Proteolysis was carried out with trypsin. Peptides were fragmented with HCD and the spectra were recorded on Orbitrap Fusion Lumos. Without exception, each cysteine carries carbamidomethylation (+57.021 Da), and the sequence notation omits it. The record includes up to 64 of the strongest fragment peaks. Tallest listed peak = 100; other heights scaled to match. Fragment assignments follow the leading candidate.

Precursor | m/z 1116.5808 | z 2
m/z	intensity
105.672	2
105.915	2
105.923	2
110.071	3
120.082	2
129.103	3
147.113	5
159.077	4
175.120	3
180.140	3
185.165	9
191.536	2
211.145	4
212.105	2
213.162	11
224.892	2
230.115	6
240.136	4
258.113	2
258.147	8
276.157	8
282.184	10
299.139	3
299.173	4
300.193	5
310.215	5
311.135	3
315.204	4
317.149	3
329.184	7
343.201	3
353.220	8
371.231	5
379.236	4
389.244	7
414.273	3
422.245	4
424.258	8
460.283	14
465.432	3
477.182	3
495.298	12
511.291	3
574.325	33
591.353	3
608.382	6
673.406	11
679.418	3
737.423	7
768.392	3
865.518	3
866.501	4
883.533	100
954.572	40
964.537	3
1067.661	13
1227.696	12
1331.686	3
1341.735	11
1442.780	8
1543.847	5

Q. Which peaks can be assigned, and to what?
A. 129.103 y1-H2O | 147.113 y1 | 159.077 int. SA | 185.165 a2 | 211.145 int. PL | 212.105 int. SAA-H2O | 213.162 b2 | 230.115 int. SAA | 258.147 y2-H2O | 276.157 y2 | 282.184 b3-H2O | 299.139 int. TTN-H2O | 299.173 int. NAL | 300.193 b3 | 310.215 int. PLV | 317.149 int. TTN | 329.184 int. VSAA | 353.220 b4-H2O | 371.231 b4 | 389.244 y3 | 424.258 b5-H2O | 460.283 y4 | 477.182 int. CTTN | 495.298 int. PLVNA | 511.291 b6-H2O | 574.325 y5 | 608.382 int. PLVNAL | 673.406 y6 | 865.518 y8-H2O | 866.501 y8-NH3 | 883.533 y8 | 954.572 y9 | 1067.661 y10 | 1227.696 y11 | 1341.735 y12 | 1442.780 y13 | 1543.847 y14

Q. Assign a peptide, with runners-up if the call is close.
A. IVSAASCTTNCLAPLVNALEK (prob. 99%)